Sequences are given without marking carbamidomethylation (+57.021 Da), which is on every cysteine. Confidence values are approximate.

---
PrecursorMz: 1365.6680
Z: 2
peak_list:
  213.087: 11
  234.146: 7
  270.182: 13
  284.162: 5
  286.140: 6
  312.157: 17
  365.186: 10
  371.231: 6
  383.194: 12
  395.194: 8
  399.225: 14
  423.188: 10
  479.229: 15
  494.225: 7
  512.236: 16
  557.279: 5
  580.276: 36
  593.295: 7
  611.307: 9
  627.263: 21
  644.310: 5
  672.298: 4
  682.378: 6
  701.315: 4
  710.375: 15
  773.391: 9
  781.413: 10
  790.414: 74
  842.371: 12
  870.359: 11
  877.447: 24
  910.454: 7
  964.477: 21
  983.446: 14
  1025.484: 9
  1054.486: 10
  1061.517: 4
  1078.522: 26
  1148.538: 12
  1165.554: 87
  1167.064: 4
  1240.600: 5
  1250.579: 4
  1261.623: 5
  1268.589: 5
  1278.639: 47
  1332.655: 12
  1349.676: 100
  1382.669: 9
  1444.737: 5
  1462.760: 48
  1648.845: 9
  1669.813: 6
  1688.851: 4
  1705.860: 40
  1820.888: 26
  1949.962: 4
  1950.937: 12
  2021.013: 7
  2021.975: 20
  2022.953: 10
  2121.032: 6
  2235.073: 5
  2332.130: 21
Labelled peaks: y2 234.146; y3 365.186; y4 479.229; y5 580.276; y7 790.414; y8 877.447; y9 964.477; y10 1078.522; y11 1165.554; y12 1278.639; y13 1349.676; y14 1462.760; y15 1648.845; y16 1705.860; y17 1820.888; y21 2235.073; y22 2332.130; b3 270.182; b4 399.225; b6 611.307; b7 710.375; b8 781.413; b9 910.454; b10 1025.484; b12 1268.589; y7-NH3 773.391; y11-NH3 1148.538; y12-NH3 1261.623; y13-NH3 1332.655; b6-H2O 593.295; b12-H2O 1250.579; a4 371.231; a7 682.378; internal PD 213.087; internal GVE 286.140; internal PDV 312.157; internal GVEP 383.194; internal PDVAE 512.236; internal PITNM 557.279; internal PDVAED 627.263; internal PITNMS 644.310
ID: LGVEPDVAEDGWIALSNSSPITNMSK
Confidence: 0.99
Mods: none
Elemental formula: C118H188N30O42S
Explained intensity: 82%
Bonds covered: 21 of 25
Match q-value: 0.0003
Order not shown by the fragments: L1-V3, P20-I21, S25-K26

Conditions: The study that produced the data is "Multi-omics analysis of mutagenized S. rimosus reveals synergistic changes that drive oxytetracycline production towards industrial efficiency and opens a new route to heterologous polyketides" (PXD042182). organism=Streptomyces rimosus subsp. rimosus. Conditions of this sample: material: cells. Proteins were digested with trypsin. The spectra were recorded on Q Exactive HF. Charge deconvolution was applied to those fragments whose charge was readable.